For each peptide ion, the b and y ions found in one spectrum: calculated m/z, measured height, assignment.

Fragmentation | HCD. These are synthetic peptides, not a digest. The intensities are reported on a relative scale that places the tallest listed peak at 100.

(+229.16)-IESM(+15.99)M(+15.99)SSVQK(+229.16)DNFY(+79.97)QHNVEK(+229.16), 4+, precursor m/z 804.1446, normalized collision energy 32
343.254 14 b1
376.276 48 y1
428.248 59 y5++
472.297 13 b2
492.277 5 y6++
505.318 92 y2
559.329 3 b3
604.387 79 y3
613.792 11 y7++
653.996 5 y11+++
687.326 7 y8++
696.682 5 y12+++
706.364 9 b4
718.430 100 y4
729.705 5 y13+++
744.348 34 y9++
801.861 12 y10++
806.428 16 b10++
832.716 18 b16+++
855.489 22 y5
863.941 21 b11++
870.731 38 b17+++
903.753 10 b18+++
920.963 8 b12++
980.490 6 y11++
983.547 5 y6
994.497 9 b13++
1116.012 14 b14++
1180.041 13 b15++

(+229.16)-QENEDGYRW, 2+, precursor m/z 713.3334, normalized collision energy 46
205.097 8 y1
358.229 69 b1
361.198 11 y2
487.271 59 b2
524.262 4 y3
581.283 100 y4
601.314 47 b3
696.310 7 y5
730.357 28 b4
845.384 66 b5
902.405 37 b6
939.396 8 y7
1065.469 10 b7
1068.438 8 y8

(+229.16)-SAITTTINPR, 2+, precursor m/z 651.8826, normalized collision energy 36
175.119 29 y1
272.172 84 y2
317.202 70 b1
386.215 19 y3
388.239 93 b2
499.299 14 y4
501.323 72 b3
600.346 17 y5
602.371 43 b4
701.394 33 y6
703.419 43 b5
802.442 83 y7
804.466 100 b6
915.526 58 y8
917.551 48 b7
986.563 74 y9
1031.593 80 b8

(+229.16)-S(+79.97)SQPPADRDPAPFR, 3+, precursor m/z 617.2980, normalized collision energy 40
175.119 30 y1
397.169 3 b1
419.240 9 y3
429.733 12 y7++
490.277 3 y4
571.291 4 y10++
574.769 3 b8++
587.330 100 y5
612.259 12 b3
619.817 7 y11++
632.282 4 b9++
702.357 3 y6
716.327 2 b11++
727.363 2 y13++
992.429 2 b7

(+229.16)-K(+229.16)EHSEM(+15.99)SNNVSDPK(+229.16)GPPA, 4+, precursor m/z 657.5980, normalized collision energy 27
187.108 16 y2
284.160 53 y3
341.182 16 y4
398.250 47 y6++
455.763 16 y7++
499.279 13 y8++
511.257 58 b9+++
544.280 69 b10+++
573.291 11 b11+++
709.361 11 b8++
763.070 56 b14+++
766.382 47 b9++
782.077 100 b15+++
795.493 64 y6
815.917 29 b10++
910.520 16 y7
916.946 44 b12++
997.552 36 y8

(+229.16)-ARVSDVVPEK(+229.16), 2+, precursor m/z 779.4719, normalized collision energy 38
301.207 5 b1
376.276 46 y1
379.722 5 b5++
429.256 2 b6++
457.308 13 b2
478.790 3 b7++
505.318 4 y2
527.316 1 b8++
556.377 3 b3
591.838 2 b9++
602.371 98 y3
629.372 3 y9++
643.409 4 b4
701.440 15 y4
758.436 100 b5
800.508 32 y5
857.504 13 b6
915.535 3 y6
956.573 19 b7
1002.567 4 y7
1101.635 4 y8
1182.668 11 b9

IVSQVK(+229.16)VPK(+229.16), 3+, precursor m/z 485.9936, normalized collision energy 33
213.160 19 b2
237.168 3 y2++
300.192 2 b3
376.276 17 y1
428.250 1 b4
442.792 2 b6++
465.331 20 y4++
473.328 80 y2
514.865 16 y5++
527.319 1 b5
572.397 7 y3
578.895 8 y6++
622.411 100 y7++
671.945 14 y8++

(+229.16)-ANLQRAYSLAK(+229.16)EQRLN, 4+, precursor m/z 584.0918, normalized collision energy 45
133.061 12 y1
246.145 4 y2
301.207 28 b1
363.219 2 y7+++
402.246 4 y3
406.751 22 b5++
415.250 100 b2
442.269 5 b6++
508.806 3 y6++
523.801 7 b7++
528.334 36 b3
530.305 24 y4
544.325 9 y7++
559.007 16 b11+++
567.317 27 b8++
600.867 5 y8++
602.021 15 b12+++
623.859 11 b9++
640.372 4 y14+++
644.383 14 y9++
644.707 11 b13+++
656.393 16 b4
659.377 12 b10++
696.741 6 b14+++
725.914 5 y10++
761.433 7 y11++
966.557 3 b13++
1016.605 2 y6
1133.626 2 b8

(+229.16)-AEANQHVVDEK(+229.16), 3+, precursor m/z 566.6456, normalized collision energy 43
301.207 21 b1
376.276 40 y1
430.250 63 b2
440.727 20 b6++
490.262 3 b7++
501.287 55 b3
505.318 68 y2
597.309 2 b9++
599.325 3 y8++
615.330 86 b4
620.345 40 y3
719.414 56 y4
743.389 100 b5
818.482 17 y5
880.447 3 b6
955.541 1 y6